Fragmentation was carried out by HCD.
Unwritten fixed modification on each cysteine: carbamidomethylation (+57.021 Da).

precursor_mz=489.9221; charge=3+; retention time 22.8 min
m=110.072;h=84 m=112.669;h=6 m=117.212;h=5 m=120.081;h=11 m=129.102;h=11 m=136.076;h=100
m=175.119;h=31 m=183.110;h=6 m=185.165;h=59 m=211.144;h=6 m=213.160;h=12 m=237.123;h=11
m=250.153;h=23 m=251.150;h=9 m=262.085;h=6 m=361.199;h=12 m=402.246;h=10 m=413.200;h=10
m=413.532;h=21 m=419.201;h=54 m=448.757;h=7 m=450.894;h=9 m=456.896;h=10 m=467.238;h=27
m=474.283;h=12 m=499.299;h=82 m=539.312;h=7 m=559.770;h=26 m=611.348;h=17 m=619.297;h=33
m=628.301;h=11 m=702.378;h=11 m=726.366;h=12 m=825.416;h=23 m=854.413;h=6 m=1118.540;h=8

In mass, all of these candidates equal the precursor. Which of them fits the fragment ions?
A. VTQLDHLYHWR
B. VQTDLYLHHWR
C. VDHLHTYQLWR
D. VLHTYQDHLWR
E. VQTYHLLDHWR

Choose D, VLHTYQDHLWR. Matched fragment ions of the b and y series: 2 for A, 2 for B, 3 for C, 9 for D and 3 for E.

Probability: 99%
Peak identities: 110.072 [H immonium], 136.076 [Y immonium], 175.119 [y1], 185.165 [a2], 213.160 [b2], 251.150 [internal LH], 361.199 [y2], 419.201 [y6-NH3^2], 456.896 [y10^3], 474.283 [y3], 559.770 [y8^2], 611.348 [y4], 619.297 [y9-H2O^2], 628.301 [y9^2], 726.366 [y5], 1118.540 [y8]